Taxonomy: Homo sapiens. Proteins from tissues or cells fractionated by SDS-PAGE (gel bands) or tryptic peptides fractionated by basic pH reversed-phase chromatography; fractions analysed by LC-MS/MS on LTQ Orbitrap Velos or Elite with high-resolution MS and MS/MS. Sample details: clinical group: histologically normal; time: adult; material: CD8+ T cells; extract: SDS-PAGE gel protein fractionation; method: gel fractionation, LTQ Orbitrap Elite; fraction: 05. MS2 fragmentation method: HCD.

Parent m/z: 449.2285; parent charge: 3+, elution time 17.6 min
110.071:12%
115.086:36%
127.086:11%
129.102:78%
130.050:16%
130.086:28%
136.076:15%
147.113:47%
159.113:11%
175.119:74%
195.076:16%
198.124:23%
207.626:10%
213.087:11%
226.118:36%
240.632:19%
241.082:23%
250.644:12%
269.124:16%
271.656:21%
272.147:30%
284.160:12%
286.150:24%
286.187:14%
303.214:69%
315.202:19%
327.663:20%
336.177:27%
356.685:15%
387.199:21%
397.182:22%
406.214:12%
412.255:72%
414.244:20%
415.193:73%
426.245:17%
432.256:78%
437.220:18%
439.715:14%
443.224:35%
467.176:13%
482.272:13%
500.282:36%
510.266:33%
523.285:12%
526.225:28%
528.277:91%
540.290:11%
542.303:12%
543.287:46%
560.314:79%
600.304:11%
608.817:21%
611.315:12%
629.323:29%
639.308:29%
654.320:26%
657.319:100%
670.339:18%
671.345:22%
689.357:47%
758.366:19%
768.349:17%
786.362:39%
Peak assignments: y1 (175.12) | y3-H2O²⁺ (207.63) | b2-NH3 (269.12) | y4-H2O²⁺ (271.66) | y4-NH3²⁺ (272.15) | b2 (286.15) | y2-NH3 (286.19) | y2 (303.21) | y5-H2O²⁺ (336.18) | a3 (387.20) | b3-H2O (397.18) | y9³⁺ (406.21) | y3-H2O (414.24) | b3 (415.19) | y3 (432.26) | precursor-H2O³⁺ (443.22) | a4 (500.28) | b4-H2O (510.27) | b4 (528.28) | y4-H2O (542.30) | y4-NH3 (543.29) | y4 (560.31) | y9-NH3²⁺ (600.30) | y9²⁺ (608.82) | a5 (629.32) | b5-H2O (639.31) | b5 (657.32) | y5-H2O (671.35) | y5 (689.36) | a6 (758.37) | b6-H2O (768.35) | b6 (786.36)
Best match: ERELEEQEKR
Reliability: 90%
Molecular formula: C54H92N18O22
Calculated mass: 1344.6634 Da
Precursor error: +0.2 ppm
Cleavages seen: 9 of 9